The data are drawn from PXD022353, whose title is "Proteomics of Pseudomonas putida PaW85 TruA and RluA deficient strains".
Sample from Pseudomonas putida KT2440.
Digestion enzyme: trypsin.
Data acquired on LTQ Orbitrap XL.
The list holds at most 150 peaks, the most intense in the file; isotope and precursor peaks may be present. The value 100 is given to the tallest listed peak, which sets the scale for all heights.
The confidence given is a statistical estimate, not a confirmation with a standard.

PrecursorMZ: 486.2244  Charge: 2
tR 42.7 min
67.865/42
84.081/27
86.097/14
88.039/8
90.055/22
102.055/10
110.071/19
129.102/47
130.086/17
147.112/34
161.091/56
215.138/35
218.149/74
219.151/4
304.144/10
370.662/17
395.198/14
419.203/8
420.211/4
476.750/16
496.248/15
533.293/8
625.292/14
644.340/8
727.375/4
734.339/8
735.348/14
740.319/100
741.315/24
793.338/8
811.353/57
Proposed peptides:
* HSGLTEDAAA (near certain, 99%)
Modifications: none | Error: -1.4 ppm | From protein: oligopeptidase A (prlC, Q88RN3) | Location: 674-683 | Neutral mass: 970.434 Da | Residues whose order the peaks leave open: H1-L4
Assignments: Imm-L/I = 86.097, Imm-D = 88.039, y1 = 90.055, Imm-E = 102.055, Imm-H = 110.071, y2 = 161.091, int(LT) = 215.138, b6-H2O(2+) = 304.144, b7(2+) = 370.662, b4 = 395.198, b5 = 496.248, b6 = 625.292, b7 = 740.319, b8-H2O = 793.338, b8 = 811.353